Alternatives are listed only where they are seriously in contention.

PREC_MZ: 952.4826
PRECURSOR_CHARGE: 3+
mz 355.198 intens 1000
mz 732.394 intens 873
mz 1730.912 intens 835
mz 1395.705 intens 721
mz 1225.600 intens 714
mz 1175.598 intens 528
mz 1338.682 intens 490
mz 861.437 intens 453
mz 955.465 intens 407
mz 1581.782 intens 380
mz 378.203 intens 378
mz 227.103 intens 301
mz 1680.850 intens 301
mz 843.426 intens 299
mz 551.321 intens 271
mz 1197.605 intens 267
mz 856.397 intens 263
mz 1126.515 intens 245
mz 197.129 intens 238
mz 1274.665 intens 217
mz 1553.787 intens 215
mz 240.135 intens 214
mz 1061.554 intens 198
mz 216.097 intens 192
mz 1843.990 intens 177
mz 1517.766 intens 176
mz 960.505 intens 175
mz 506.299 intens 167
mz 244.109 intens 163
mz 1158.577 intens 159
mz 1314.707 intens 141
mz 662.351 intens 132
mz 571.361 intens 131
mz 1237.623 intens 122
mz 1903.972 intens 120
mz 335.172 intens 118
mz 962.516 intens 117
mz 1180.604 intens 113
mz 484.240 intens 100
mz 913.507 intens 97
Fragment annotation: 378.20 is y3 +PVY; 506.30 is y4 +K; 732.39 is y6 +PE; 861.44 is y7 +E; 960.51 is y8 +V; 1061.55 is y9 +T; 1175.60 is y10 +N; 1274.67 is y11 +V; 1517.77 is y13 +GW; 216.10 is b3 +SAG; 856.40 is b9; 955.47 is b10 +V; 1225.60 is b14; 1338.68 is b15 +I; 1395.71 is b16 +G; 1581.78 is b17 +W; 1680.85 is b18 +V; 843.43 is y7-18; 1158.58 is y10-17; 1197.61 is a14; 1553.79 is a17; 197.13 is int PV; 227.10 is int EP; 244.11 is int GW; 355.20 is int PEK; 484.24 is int EPEK; 551.32 is int PEKPV
Interpretation: SAGFADAVHVGGGVIGWVNTVEPEKPVY (99%)
Mods: none | Molecular formula: C131H195N33O39 | Calculated monoisotopic mass: 2854.4290 Da | Precursor mass error: -1.1 ppm | Bond coverage: 14 of 27 | Source protein: Adenylyltransferase/sulfurtransferase MoeZ (moeZ, A0ABY3Z0B4) | Residues: 399-426 | Observed mass: 2854.426 Da | Order taken from the database: S1-G3, F4-H9, G11-V14, P23-E24, P26-Y28

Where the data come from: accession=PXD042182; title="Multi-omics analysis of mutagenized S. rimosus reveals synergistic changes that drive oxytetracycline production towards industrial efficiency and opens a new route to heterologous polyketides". The sample was taken from Streptomyces rimosus subsp. rimosus. Recorded for this sample: material: cells. Digestion was done with trypsin. The instrument was Q Exactive HF. Note that fragments of known charge are reported as if singly charged.